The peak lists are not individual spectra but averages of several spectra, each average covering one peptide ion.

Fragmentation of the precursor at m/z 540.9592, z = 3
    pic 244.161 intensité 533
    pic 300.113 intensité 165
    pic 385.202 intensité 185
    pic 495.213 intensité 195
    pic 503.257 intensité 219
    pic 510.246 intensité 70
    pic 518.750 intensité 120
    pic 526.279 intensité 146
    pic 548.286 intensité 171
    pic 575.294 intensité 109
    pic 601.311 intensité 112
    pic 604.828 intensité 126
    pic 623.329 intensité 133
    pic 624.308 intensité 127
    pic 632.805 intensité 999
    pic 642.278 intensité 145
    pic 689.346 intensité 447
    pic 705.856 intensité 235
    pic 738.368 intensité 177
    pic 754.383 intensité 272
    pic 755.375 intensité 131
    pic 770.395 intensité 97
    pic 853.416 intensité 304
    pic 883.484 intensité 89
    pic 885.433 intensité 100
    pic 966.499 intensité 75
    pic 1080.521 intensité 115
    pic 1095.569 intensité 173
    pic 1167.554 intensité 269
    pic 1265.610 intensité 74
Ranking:
1. LPSDLPLFHEIDPK | confident
Monoisotopic mass: 1619.8559 Da
Matched intensity: 59%
Cleavages seen: 10 of 13
Fragment assignments:
ion	m/z
y2	244.161
b12++	689.346
y13++	754.383
y12++	705.856
y13+++	503.257
int. HEID	495.213
y6	738.368
y9	1095.569
y9++	548.286
int. PSD	300.113
b5	526.279
b6	623.329
int. PLFHE	624.308
y10++	604.828
y5	601.311
b10++	575.294
y7	885.433
b8	883.484
int. PSDLP	510.246

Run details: Species of origin: Zea mays. Method used for fragmentation: CID.